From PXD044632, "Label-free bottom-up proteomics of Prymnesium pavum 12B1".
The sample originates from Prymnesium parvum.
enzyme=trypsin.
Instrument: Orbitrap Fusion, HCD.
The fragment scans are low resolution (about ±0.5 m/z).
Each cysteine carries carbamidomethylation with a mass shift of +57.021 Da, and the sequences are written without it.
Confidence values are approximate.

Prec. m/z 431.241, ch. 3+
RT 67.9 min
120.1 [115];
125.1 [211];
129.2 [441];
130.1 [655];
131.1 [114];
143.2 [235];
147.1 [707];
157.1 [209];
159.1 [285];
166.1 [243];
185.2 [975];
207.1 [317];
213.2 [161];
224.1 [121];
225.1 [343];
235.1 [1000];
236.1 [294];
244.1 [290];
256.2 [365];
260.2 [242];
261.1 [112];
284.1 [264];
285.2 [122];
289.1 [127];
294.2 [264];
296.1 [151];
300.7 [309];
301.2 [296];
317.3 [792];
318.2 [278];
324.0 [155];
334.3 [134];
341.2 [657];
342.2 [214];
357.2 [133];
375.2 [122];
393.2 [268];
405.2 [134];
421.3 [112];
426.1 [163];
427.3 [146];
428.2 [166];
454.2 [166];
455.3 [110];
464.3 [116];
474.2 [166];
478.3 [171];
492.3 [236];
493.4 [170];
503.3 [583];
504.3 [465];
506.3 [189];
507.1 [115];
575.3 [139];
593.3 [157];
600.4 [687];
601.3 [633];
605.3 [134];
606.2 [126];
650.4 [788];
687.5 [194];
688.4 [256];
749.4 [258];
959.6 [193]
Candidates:
  VPHSALSPWGIK (0.99)
Molecular formula: C61H94N16O15 | Backbone bonds with an ion: 9 of 11 | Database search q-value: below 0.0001 | Protein: Beta-mannosidase (AB1Y20_002915, A0AB34JBR4) | Position in protein: 53-64 | Observed mass: 1290.701 Da | Stretches of unproven order: V1-H3
Peak identities:
m/z 147.1: y1
m/z 260.2: y2
m/z 317.3: y3
m/z 503.3: y4
m/z 600.4: y5
m/z 300.7: y5^2
m/z 687.5: y6
m/z 334.3: b3
m/z 421.3: b4
m/z 492.3: b5
m/z 605.3: b6
m/z 129.2: y1-H2O
m/z 474.2: b5-H2O
m/z 159.1: imm. W